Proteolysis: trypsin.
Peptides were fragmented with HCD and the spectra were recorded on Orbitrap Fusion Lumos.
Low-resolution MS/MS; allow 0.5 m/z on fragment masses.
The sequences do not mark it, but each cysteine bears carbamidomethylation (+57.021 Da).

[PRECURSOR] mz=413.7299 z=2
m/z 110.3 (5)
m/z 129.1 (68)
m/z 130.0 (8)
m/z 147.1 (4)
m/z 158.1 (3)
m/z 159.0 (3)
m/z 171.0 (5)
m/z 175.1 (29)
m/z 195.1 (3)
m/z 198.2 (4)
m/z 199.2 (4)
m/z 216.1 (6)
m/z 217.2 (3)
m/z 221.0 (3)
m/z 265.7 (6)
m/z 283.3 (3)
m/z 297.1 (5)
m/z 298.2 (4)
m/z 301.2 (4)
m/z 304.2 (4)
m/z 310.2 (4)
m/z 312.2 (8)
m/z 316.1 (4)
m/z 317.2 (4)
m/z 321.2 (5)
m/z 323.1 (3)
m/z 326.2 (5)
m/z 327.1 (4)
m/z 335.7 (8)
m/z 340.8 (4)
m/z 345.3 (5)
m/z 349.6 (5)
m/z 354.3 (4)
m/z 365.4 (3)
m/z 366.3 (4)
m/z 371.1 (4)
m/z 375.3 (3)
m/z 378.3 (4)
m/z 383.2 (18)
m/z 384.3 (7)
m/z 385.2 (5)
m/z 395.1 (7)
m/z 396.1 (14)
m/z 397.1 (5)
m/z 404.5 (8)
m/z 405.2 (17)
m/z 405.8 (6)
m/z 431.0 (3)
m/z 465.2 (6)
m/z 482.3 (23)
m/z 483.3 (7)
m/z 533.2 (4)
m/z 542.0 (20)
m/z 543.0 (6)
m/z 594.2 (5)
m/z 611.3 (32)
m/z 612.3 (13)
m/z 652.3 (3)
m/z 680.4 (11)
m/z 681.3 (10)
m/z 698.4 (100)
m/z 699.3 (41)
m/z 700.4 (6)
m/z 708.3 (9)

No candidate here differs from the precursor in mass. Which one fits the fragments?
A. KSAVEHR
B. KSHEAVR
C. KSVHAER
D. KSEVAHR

D; KSEVAHR. Matched b and y fragment ions: 8 for A, 9 for B, 9 for C and 11 for D.

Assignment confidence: almost certain
Identified fragments:
  158.1 y1-NH3
  175.1 y1
  198.2 b2-H2O
  216.1 b2
  312.2 y2
  317.2 a3
  345.3 b3
  383.2 y3
  384.3 y3 M+1
  404.5 p-H2O²⁺
  465.2 y4-NH3
  482.3 y4
  483.3 y4 M+1
  611.3 y5
  612.3 y5 M+1
  652.3 b6
  680.4 y6-H2O
  698.4 y6
  699.3 y6 M+1